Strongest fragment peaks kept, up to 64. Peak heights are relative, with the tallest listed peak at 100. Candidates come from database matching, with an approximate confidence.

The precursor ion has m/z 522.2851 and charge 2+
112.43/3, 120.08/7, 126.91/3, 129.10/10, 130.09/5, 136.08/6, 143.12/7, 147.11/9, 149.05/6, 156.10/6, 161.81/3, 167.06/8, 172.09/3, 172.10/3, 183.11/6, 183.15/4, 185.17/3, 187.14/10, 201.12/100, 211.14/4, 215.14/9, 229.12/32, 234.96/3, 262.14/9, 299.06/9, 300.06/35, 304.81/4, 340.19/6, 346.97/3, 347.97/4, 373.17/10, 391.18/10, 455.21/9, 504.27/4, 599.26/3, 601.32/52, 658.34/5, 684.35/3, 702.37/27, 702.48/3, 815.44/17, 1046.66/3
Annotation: 147.11 [y(1)], 262.14 [y(2)], 391.18 [y(3)], 504.27 [y(4)], 601.32 [y(5)], 702.37 [y(6)], 229.12 [b(2)], 129.10 [y(1)-H2O], 130.09 [y(1)-NH3], 373.17 [y(3)-H2O], 201.12 [a(2)], 183.15 [PL-CO internal], 187.14 [IT-CO internal], 211.14 [PL internal], 215.14 [IT internal], 340.19 [PLE internal], 455.21 [PLED internal]
Interpretation: DLITPLEDK
Confidence: 99%
Elemental formula: C46H78N10O17 | Calculated mass: 1042.5546 Da | Precursor error: +1.0 ppm | Intensity explained: 66% | From protein: Bifunctional riboflavin kinase/FMN adenylyltransferase (ribC, P54575) | Location: 73-81 | Organism: Bacillus subtilis | Neutral mass: 1042.556 Da

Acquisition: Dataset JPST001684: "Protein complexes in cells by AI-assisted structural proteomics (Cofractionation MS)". Derived from Bacillus subtilis subsp. subtilis str. 168. Digest: trypsin. Tandem mass spectra were obtained on Q Exactive.